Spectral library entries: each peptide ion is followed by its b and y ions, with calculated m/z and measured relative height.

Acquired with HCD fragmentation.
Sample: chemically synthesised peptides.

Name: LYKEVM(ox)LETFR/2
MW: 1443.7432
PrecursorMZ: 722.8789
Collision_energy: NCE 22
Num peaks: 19
175.12 6 y1
277.15 10 b2
322.19 3 y2
405.25 10 b3
423.24 13 y3
534.29 19 b4
552.28 7 y4
584.81 100 y9²⁺
633.36 13 b5
665.36 10 y5
666.34 28 y10²⁺
780.40 5 b6
812.40 20 y6
893.48 4 b7
911.47 25 y7
1022.52 8 b8
1040.51 36 y8
1168.60 15 y9
1270.64 4 b10

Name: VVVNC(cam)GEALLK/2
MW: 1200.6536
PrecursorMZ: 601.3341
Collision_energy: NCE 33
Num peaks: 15
147.11 26 y1
199.14 100 b2
260.20 16 y2
298.21 13 b3
373.28 10 y3
412.26 3 b4
444.32 15 y4
452.73 9 y8²⁺
502.27 7 y9²⁺
630.38 28 y6
758.35 5 b7
790.41 38 y7
904.46 76 y8
1003.52 85 y9
1102.59 8 y10

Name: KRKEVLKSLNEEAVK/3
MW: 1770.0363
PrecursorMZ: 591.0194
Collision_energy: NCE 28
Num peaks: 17
147.11 52 y1
246.18 10 y2
317.22 8 y3
377.75 16 b6²⁺
441.80 100 b7²⁺
446.26 10 y4
485.31 19 b8²⁺
509.28 22 y9²⁺
541.86 14 b9²⁺
663.40 10 b11²⁺
689.35 19 y6
727.92 27 b12²⁺
754.49 29 b6
763.44 48 b13²⁺
802.43 24 y7
812.97 71 b14²⁺
889.46 49 y8

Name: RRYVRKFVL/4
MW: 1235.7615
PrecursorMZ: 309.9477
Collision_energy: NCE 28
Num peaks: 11
132.10 81 y1
157.11 13 b2²⁺
244.49 11 b5³⁺
287.18 100 b6³⁺
336.21 52 b7³⁺
360.89 9 y8³⁺
366.22 22 b5²⁺
369.23 63 b8³⁺
378.24 7 y3
430.27 18 b6²⁺
503.81 44 b7²⁺

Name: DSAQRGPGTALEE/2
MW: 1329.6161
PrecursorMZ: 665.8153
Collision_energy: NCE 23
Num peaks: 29
148.06 17 y1
203.07 3 b2
274.10 2 b3
277.10 49 y2
390.19 26 y3
402.16 6 b4
435.71 5 b9²⁺
461.22 13 y4
471.23 45 b10²⁺
527.77 56 b11²⁺
529.27 6 y10²⁺
558.26 23 b5
562.27 3 y5
564.79 11 y11²⁺
592.29 100 b12²⁺
608.30 3 y12²⁺
615.28 17 b6
619.29 1 y6
712.34 2 b7
716.35 10 y7
769.36 7 b8
773.37 12 y8
870.41 25 b9
929.47 10 y9
941.44 52 b10
1054.53 72 b11
1057.53 4 y10
1128.56 2 y11
1183.57 11 b12

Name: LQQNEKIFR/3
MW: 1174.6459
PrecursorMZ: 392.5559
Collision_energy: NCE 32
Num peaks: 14
175.12 100 y1
242.15 8 b2
282.19 5 y4²⁺
322.19 94 y2
346.71 3 y5²⁺
403.73 13 y6²⁺
427.74 2 b7²⁺
435.27 95 y3
467.76 5 y7²⁺
531.79 3 y8²⁺
563.37 51 y4
692.41 29 y5
806.45 40 y6
934.51 4 y7

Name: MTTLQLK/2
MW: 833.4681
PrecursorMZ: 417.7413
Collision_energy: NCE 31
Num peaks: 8
147.11 15 y1
233.10 22 b2
260.20 35 y2
301.70 1 y5²⁺
388.26 31 y3
501.34 42 y4
602.39 100 y5
703.43 100 y6